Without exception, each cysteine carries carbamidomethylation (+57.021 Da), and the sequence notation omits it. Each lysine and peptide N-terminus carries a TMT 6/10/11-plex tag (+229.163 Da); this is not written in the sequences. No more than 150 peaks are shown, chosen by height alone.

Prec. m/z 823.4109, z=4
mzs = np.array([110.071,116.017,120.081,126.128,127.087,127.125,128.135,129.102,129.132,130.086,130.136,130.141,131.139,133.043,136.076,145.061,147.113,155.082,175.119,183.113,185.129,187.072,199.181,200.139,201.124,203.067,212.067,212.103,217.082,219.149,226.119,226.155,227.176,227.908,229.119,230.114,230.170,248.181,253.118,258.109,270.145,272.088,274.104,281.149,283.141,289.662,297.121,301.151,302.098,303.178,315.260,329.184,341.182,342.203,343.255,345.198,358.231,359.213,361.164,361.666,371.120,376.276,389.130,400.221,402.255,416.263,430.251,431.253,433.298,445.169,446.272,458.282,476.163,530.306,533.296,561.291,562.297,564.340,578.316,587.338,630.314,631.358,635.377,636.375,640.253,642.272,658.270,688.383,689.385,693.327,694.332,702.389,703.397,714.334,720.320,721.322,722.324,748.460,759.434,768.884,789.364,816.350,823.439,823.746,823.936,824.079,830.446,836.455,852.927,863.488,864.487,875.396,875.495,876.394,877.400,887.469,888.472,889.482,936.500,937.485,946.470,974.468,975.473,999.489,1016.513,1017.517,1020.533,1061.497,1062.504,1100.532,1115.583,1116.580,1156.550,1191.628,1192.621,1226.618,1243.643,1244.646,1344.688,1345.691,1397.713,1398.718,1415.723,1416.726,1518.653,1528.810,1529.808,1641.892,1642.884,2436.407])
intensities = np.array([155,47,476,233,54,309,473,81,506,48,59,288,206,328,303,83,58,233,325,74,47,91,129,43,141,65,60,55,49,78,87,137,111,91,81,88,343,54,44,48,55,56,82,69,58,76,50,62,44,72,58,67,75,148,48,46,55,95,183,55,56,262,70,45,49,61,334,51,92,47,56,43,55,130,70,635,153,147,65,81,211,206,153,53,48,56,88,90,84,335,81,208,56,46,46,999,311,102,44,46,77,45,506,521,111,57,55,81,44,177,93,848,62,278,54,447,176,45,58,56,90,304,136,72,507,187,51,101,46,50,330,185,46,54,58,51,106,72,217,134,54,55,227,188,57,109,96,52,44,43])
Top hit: EAMCPGVSGEDSSLLLATQVEGQATNLQR
Confidence: 99%
Competing matches: none close
Elemental formula: C133[13C]4H229N38[15N]O50S2
Calculated monoisotopic mass: 3289.6121 Da
Backbone bonds with an ion: 22 of 28
Precursor neutral mass: 3289.614 Da
What each peak is: y1 at 175.119; y2 at 303.178; y3 at 416.263; y4 at 530.306; y5 at 631.358; y6 at 702.389; y7 at 830.446; y8 at 887.469; y9 at 1016.513; y10 at 1115.583; y11 at 1243.643; y12 at 1344.688; y13 at 1415.723; y14 at 1528.810; y15 at 1641.892; b1 at 359.213; b2 at 430.251; b3 at 561.291; b4 at 721.322; b6 at 875.396; b7 at 974.468; b8 at 1061.497; y9-NH3 at 999.489; y11-NH3 at 1226.618; y13-H2O at 1397.713; b13-H2O at 1518.653; a2 at 402.255; a3 at 533.296; a4 at 693.327; a7 at 946.470; PG-CO internal at 127.087; SG internal at 145.061; PG internal at 155.082; SL-H2O internal at 183.113; LA internal at 185.129; GE internal at 187.072; LL-CO internal at 199.181; SL internal at 201.124; DS internal at 203.067; TQ-H2O internal at 212.103; LL internal at 227.176; VE internal at 229.119; TQ internal at 230.114; SGE internal at 274.104; ATQ-H2O internal at 283.141; ATQ internal at 301.151; GED internal at 302.098; TQV internal at 329.184; PGVS internal at 341.182; MCP internal at 389.130; ATQV internal at 400.221; imm(C(cam)) at 133.043; whole tag at 230.170; tag reporter at 126.128; tag reporter at 127.125; tag reporter at 128.135; tag reporter at 129.132; tag reporter at 130.136; tag reporter at 130.141; tag reporter at 131.139; b2 13C at 431.253; b3 13C at 562.297; a4 13C at 694.332; y6 13C at 703.397; b4 13C at 722.324; b6 13C at 876.394; b6 13C2 at 877.400; y8 13C at 888.472; y8 13C2 at 889.482; b7 13C at 975.473; y9 13C at 1017.517; b8 13C at 1062.504; y10 13C at 1116.580; y11 13C at 1244.646; y12 13C at 1345.691; y13-H2O 13C at 1398.718; y13 13C at 1416.726; y14 13C at 1529.808; y15 13C at 1642.884

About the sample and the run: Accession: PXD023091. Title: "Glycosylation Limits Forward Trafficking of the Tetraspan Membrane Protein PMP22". The sample was sourced from Homo sapiens. Experimental condition: strain: HEK293; material: cell lysate; treatment: anti-myc co-immunoprecipitation (PMP22 bait); extract: anti-myc immunoprecipitate; method: TMT 6-plex, MudPIT LC-MS/MS. Proteins were cut into peptides with trypsin. Fragmentation was done with HCD.